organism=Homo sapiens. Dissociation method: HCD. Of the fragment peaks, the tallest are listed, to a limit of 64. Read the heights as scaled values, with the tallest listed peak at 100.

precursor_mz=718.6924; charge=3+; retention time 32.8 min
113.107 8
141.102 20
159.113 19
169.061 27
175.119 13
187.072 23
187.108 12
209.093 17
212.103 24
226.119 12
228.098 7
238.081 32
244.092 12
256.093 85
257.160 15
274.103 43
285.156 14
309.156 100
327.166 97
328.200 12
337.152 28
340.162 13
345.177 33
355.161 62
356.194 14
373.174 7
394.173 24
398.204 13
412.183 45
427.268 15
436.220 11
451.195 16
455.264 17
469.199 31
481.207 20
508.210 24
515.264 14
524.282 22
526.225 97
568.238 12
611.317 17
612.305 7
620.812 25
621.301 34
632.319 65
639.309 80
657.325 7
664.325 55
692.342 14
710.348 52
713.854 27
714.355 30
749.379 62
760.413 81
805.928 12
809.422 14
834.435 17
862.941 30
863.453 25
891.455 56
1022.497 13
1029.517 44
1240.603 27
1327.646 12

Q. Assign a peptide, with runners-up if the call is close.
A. EGSVGGGLAVSPNPGDKPMTQR (99%)

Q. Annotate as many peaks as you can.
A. internal SV-CO (159.113), b2-H2O (169.061), y1 (175.119), b2 (187.072), internal SV (187.108), internal PN (212.103), b3-H2O (256.093), b3 (274.103), internal GGGL (285.156), internal PNP (309.156), a4 (345.177), b4-H2O (355.161), b4 (373.174), internal VSPN (398.204), b5-H2O (412.183), b6-H2O (469.199), internal PNPGD (481.207), y9^2 (515.264), b7-H2O (526.225), y11-NH3^2 (612.305), y11^2 (620.812), y5 (632.319), b8-H2O (639.309), b8 (657.325), y12^2 (664.325), b9-H2O (710.348), y13^2 (713.854), y13^2 M+1 (714.355), y14^2 (749.379), y6 (760.413), y15^2 (805.928), b10-H2O (809.422), y16^2 (834.435), y17^2 (862.941), y18^2 (891.455), y9 (1029.517), y11 (1240.603), y12 (1327.646)